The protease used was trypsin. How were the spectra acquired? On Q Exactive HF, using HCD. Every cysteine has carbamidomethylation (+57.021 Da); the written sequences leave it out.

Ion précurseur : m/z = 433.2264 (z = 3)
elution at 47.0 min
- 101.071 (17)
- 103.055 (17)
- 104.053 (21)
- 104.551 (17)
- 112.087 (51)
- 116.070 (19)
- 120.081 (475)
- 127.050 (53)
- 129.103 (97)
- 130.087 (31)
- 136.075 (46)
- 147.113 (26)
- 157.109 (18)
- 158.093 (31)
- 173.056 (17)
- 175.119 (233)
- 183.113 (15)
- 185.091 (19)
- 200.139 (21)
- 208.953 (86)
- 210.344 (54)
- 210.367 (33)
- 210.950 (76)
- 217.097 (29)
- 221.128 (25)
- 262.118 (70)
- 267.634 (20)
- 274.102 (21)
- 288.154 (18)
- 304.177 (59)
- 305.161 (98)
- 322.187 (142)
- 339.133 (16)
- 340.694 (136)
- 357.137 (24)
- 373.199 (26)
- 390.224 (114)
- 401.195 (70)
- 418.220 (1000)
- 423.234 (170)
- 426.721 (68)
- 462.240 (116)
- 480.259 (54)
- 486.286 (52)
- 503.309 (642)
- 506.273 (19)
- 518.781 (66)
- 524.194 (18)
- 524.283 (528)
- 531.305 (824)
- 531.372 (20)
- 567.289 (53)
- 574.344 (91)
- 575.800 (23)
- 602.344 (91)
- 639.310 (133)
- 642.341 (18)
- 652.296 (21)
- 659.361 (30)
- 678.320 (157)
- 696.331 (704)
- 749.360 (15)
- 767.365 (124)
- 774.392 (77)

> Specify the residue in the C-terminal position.
Arginine (R)

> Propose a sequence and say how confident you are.
RFNLAGDTTFR 99%

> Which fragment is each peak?
112.087 -> imm(R-NH3); 120.081 -> imm(F); 157.109 -> y1-H2O; 158.093 -> y1-NH3; 173.056 -> int. GD; 175.119 -> y1; 262.118 -> int. FN; 274.102 -> int. GDT; 304.177 -> b2; 305.161 -> y2-NH3; 322.187 -> y2; 390.224 -> a3; 401.195 -> b3-NH3; 418.220 -> b3; 423.234 -> y3; 503.309 -> a4; 506.273 -> y4-H2O; 524.283 -> y4; 531.305 -> b4; 574.344 -> a5; 602.344 -> b5; 639.310 -> y5; 642.341 -> b6-NH3; 659.361 -> b6; 678.320 -> y6-H2O; 696.331 -> y6; 749.360 -> y7-H2O; 767.365 -> y7; 774.392 -> b7